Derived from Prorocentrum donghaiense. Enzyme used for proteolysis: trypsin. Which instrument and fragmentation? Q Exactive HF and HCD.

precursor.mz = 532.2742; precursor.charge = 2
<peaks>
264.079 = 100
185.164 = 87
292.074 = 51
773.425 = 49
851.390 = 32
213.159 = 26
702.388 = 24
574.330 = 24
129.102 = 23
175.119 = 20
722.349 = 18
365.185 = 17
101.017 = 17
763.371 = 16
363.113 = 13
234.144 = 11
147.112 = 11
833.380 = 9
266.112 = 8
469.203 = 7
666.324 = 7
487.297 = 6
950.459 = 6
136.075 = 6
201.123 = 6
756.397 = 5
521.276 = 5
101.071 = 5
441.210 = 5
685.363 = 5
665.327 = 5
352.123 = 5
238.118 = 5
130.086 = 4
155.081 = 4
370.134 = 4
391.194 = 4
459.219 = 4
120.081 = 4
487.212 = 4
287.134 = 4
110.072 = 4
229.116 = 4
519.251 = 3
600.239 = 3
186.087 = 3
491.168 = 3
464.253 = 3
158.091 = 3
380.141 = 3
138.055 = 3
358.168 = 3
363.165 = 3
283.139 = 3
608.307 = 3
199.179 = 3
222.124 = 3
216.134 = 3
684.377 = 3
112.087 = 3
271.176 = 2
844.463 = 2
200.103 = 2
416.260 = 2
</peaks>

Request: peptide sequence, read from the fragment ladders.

Neutral mass 1062.534 Da (precursor m/z 532.2742, 2+).

y ladder from the C-terminus, baseline water + proton = 19.018:
y1 147.112: +128.094 = K
y2 234.144: +87.032 = S
y3 365.185: +131.041 = M
y4 464.253: +99.068 = V
y5 521.276: +57.023 = G
y6 608.307: +87.031 = S
y7 665.327: +57.020 = G
y8 722.349: +57.022 = G
y9 851.390: +129.041 = E
y10 950.459: +99.069 = V
Gap between the last y ion and the whole peptide (MH+): 113.08 = L/I

The matched peptide reads IVEGGSGVMSK and has a calculated mass of 1062.538 Da. The mass differences alone cannot distinguish L from I.

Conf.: almost certain
Identified fragments: 129.102: y1-H2O+; 130.086: y1-NH3+; 147.112: y1+; 185.164: a2+; 213.159: b2+; 216.134: y2-H2O+; 234.144: y2+; 365.185: y3+; 464.253: y4+; 521.276: y5+; 608.307: y6+; 665.327: y7+; 722.349: y8+; 833.380: y9-H2O+; 851.390: y9+; 950.459: y10+